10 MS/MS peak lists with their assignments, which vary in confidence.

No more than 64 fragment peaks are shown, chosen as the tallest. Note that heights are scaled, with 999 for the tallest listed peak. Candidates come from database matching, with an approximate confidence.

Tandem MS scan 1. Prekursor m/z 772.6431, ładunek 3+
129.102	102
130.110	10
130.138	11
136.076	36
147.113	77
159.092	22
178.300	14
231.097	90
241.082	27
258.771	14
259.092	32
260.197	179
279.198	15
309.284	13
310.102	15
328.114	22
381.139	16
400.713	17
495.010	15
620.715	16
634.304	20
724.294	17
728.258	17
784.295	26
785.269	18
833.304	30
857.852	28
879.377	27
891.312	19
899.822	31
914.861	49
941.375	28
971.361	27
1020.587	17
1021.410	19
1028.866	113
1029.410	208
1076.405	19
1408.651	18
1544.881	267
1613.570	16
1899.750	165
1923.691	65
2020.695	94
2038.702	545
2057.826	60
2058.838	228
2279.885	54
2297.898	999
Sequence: EESAADWALYTYEDGSDDLK, carrying a calcium ion in place of two protons (+37.947 Da) at an undetermined site
Probability correct: 0.40
Ion assignments:
mz,ion
2038.702,b18-H2O
1029.410,y18²⁺
260.197,y2
1899.750,y16
129.102,y1-H2O
231.097,a2
147.113,y1
1923.691,b17-H2O
2057.826,y18
914.861,y15²⁺
136.076,immonium Y
259.092,b2
941.375,y16-H2O²⁺
241.082,b2-H2O
159.092,immonium W
328.114,b3-H2O
634.304,y6

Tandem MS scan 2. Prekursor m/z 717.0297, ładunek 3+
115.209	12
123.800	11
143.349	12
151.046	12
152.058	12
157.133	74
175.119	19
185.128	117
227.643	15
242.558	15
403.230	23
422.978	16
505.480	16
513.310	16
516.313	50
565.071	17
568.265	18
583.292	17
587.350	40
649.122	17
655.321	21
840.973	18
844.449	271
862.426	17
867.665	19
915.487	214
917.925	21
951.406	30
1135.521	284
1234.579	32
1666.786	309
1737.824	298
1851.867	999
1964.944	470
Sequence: ALINADELASDVAGAEALLDR with a sodium ion in place of a proton (+21.982 Da) (unlocalised)
Probability correct: 0.90
Protein's organism: Homo sapiens
Ion assignments:
mz,ion
1851.867,y18
1964.944,y19
1666.786,y16
1737.824,y17
1135.521,b11
844.449,y8
915.487,y9
185.128,b2
157.133,a2
516.313,y4
587.350,y5
1234.579,b12
403.230,y3
655.321,y13²⁺
917.925,y18-NH3²⁺
175.119,y1

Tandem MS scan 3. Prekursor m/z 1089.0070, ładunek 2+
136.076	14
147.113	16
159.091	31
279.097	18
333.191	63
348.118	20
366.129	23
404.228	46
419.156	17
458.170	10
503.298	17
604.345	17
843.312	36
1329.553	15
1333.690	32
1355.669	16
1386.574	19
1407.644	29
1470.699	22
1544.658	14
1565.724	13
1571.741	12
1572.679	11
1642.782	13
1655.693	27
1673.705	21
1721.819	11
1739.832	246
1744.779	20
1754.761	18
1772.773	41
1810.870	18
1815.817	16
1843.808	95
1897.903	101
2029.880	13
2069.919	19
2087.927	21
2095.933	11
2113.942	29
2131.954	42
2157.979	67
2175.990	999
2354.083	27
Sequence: no peptide assigned

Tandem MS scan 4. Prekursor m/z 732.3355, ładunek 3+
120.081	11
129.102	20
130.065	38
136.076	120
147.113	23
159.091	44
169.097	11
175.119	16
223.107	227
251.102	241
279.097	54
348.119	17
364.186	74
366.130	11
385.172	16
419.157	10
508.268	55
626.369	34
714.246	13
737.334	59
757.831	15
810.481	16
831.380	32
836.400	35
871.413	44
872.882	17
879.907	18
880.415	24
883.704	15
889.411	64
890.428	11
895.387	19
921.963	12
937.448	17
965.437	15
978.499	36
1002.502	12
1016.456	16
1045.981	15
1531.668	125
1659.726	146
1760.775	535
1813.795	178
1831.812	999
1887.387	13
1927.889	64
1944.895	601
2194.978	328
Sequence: unidentified

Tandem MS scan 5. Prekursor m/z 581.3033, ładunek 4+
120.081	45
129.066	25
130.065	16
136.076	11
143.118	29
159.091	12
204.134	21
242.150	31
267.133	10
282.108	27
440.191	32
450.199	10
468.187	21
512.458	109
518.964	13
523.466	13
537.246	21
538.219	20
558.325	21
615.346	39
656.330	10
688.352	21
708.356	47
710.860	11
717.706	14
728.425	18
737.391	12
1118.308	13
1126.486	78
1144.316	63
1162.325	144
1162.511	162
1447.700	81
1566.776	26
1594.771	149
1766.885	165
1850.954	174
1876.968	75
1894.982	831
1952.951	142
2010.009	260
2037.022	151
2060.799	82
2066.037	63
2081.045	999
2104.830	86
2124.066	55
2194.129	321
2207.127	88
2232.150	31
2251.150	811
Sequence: no confident match

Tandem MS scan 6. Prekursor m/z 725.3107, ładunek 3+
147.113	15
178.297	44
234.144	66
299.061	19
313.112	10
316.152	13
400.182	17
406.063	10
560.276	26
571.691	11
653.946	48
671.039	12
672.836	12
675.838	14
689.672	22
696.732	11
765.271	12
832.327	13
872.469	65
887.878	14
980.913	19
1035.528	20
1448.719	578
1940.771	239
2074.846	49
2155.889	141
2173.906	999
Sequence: VDNALQSGNSQESVTEQDSK and a calcium ion in place of two protons (+37.947 Da), position not fixed by the fragments
Probability correct: 0.40
Ion assignments:
mz,ion
2173.906,precursor
1940.771,b18
234.144,y2
2074.846,y19
653.946,y18³⁺
400.182,b4
147.113,y1
887.878,y16²⁺

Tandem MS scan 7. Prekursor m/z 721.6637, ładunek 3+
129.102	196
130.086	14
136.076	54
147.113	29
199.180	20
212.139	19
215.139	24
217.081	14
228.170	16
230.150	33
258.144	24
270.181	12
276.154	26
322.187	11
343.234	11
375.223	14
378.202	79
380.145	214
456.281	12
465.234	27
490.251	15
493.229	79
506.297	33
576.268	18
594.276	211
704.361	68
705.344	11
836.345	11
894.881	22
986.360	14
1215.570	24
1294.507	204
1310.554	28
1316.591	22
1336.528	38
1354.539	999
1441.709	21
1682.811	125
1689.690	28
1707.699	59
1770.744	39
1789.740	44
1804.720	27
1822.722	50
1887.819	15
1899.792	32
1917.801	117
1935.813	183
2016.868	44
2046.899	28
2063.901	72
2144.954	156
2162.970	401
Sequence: VKLDHDGAILDVDEDDVEK, carrying a calcium ion in place of two protons (+37.947 Da) at an undetermined site
Probability correct: 0.90
Protein's organism: Homo sapiens
Ion assignments:
mz,ion
2162.970,precursor
129.102,y1-H2O
1935.813,y17
1917.801,y17-H2O
2063.901,y18
1707.699,y15
1822.722,y16
2016.868,b18
1770.744,b16-H2O
147.113,y1
1689.690,y15-H2O
1804.720,y16-H2O
276.154,y2
1215.570,b11
258.144,y2-H2O
894.881,b16²⁺
228.170,b2
490.251,y4
1887.819,b17
375.223,y3
130.086,y1-NH3
456.281,b4

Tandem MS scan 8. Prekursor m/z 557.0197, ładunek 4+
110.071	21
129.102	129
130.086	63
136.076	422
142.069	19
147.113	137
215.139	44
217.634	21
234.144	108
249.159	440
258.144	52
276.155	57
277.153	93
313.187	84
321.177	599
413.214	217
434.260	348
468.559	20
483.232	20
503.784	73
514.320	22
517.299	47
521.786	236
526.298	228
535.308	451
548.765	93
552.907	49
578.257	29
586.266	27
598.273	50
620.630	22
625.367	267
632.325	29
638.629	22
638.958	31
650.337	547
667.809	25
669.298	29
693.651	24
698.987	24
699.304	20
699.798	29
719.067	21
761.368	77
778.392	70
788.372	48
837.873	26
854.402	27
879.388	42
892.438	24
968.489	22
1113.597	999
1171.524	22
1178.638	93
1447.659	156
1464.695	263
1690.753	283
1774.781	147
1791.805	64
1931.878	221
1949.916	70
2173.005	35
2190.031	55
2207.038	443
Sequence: unidentified

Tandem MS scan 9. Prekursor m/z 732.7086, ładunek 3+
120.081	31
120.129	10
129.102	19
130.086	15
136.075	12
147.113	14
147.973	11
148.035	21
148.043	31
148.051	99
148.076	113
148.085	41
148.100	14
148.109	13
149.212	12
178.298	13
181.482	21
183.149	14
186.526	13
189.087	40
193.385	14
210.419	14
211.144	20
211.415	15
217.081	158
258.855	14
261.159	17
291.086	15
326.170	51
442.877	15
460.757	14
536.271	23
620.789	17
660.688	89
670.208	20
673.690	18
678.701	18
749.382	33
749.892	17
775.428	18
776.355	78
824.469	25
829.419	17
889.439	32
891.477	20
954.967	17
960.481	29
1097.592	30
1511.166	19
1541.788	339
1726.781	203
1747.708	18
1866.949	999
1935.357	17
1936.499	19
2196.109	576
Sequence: no confident match

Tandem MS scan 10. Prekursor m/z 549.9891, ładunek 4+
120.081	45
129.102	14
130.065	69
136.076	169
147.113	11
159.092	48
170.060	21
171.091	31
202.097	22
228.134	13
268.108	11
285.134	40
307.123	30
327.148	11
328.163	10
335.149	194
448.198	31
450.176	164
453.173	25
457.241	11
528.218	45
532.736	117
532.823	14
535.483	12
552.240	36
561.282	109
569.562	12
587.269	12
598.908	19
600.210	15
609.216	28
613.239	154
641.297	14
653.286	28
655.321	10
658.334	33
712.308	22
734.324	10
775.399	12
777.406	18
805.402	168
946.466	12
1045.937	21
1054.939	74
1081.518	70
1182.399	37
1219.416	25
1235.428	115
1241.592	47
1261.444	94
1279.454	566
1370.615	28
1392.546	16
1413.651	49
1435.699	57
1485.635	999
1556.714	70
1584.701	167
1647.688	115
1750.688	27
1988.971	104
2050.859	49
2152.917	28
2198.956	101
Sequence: FHYLPFLPSTEDVYDC(+57.02)R, carrying a calcium ion in place of two protons (+37.947 Da) at an undetermined site
Probability correct: 0.90
Protein's organism: Homo sapiens
Ion assignments:
mz,ion
1485.635,b12
1279.454,y10
335.149,y2
136.076,immonium Y
805.402,b6
1584.701,b13
450.176,y3
613.239,y4
561.282,b4
1261.444,y10-H2O
1556.714,a13
120.081,immonium F
285.134,b2
1182.399,y9
658.334,b5
448.198,b3
307.123,y4²⁺
1370.615,b11
712.308,y5
777.406,a6
1392.546,y11

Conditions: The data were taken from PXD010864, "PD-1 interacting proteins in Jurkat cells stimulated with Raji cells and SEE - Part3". Species: Homo sapiens. The proteins underwent trypsin digestion. Measured on Orbitrap Fusion Lumos. Multiply charged fragments may be listed at their singly charged m/z, since the data were charge-deconvoluted.